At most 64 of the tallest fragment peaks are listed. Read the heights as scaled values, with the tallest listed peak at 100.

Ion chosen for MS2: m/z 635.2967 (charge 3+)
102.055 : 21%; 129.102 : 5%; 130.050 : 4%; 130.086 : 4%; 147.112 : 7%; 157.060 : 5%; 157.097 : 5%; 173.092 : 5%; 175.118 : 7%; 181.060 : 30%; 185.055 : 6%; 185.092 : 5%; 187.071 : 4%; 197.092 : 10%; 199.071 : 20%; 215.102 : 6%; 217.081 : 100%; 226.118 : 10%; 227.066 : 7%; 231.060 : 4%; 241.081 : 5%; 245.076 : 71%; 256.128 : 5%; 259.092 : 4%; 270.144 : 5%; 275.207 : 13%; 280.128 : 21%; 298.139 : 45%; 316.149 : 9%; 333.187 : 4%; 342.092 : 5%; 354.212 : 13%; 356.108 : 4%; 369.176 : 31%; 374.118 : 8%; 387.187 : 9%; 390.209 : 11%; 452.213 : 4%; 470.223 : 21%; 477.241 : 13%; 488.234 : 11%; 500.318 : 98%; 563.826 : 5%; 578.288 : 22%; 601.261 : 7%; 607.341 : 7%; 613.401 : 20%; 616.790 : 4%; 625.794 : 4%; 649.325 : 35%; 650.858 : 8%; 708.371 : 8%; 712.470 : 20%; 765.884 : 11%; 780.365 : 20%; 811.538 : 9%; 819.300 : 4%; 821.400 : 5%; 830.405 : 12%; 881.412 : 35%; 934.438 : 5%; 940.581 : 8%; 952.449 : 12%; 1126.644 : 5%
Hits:
1) DEEDDSSGEEVVIPQKK (confidence 99%)
PTMs: none | Molecular formula: C78H126N20O35 | Calculated monoisotopic mass: 1902.8694 Da | From protein: Nucleolin (NCL, P19338) | Protein positions: 36-52 | Species: Homo sapiens | Neutral mass: 1902.868 Da | Residues the ladder does not order: D1-E2, G8-E9, P14-Q15
Peaks accounted for: {"a2": 217.081, "y4": 500.318, "b2": 245.076, "imm. E": 102.055, "y5": 613.401, "y6": 712.470, "int(PQK)": 354.212, "y2": 275.207, "y15 2+": 830.405, "y14 2+": 765.884, "int(PQ)": 226.118, "y7": 811.538, "y8": 940.581, "y12 2+": 650.858, "b3": 374.118, "y13 2+": 708.371, "y11 2+": 607.341, "y1": 147.112, "b2-H2O": 227.066, "y1-H2O": 129.102, "y15-H2O 2+": 821.400, "y10": 1126.644, "int(EE-H2O)": 241.081, "y10 2+": 563.826, "b3-H2O": 356.108, "int(GE)": 187.071, "int(DD)": 231.060, "y1-NH3": 130.086, "int(EE)": 259.092}

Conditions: organism=Homo sapiens. Sample conditions: method: strong cation exchange fractionation; extract: strong cation exchange peptide fraction; fraction: SCX fraction 2. For these spectra the fragmentation method was HCD.